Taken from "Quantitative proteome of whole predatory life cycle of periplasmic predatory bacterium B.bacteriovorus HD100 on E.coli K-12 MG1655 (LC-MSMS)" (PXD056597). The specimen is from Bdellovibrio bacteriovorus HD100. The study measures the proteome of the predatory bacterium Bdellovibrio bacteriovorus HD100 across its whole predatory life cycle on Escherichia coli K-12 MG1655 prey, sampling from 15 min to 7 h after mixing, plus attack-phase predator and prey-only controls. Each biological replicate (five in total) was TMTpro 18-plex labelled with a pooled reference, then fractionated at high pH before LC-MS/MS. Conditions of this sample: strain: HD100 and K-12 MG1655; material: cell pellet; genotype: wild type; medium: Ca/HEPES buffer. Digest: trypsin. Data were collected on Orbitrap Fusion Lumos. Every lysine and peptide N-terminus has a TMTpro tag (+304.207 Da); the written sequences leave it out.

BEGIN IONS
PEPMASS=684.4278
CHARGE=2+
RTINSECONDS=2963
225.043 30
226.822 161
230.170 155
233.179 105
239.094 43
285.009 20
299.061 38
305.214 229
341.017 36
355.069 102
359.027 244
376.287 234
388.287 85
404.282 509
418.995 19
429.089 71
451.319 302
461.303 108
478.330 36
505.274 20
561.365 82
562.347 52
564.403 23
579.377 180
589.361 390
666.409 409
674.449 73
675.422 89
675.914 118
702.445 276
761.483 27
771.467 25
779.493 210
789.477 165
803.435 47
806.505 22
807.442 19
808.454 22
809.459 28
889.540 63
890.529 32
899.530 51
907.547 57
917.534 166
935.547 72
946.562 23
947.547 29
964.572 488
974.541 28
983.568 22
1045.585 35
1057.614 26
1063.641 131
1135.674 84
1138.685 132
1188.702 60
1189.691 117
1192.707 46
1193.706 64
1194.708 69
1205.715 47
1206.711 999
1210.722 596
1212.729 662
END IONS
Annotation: 305.214 (intact tag) | 376.287 (a1) | 404.282 (b1) | 451.319 (y1) | 461.303 (b2) | 561.365 (a3) | 562.347 (y2-NH3) | 579.377 (y2) | 589.361 (b3) | 666.409 (y3) | 674.449 (a4) | 675.422 (prec-H2O²⁺) | 675.914 (prec-NH3²⁺) | 702.445 (b4) | 761.483 (y4-H2O) | 771.467 (b5-H2O) | 779.493 (y4) | 789.477 (b5) | 889.540 (y5-H2O) | 890.529 (y5-NH3) | 899.530 (b6-H2O) | 907.547 (y5) | 917.534 (b6) | 946.562 (y6-H2O) | 947.547 (y6-NH3) | 964.572 (y6)
Candidates, best first:
1) VGQLSQK (confident)
Modified residues: only the fixed ones; Calculated monoisotopic mass: 1366.8429 Da; Error: -1.4 ppm; Cleavages seen: 6 of 6; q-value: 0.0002; From protein: Pilus assembly protein PilO (pilO, Q6MPI8); Location: 73-79; Neutral mass: 1366.841 Da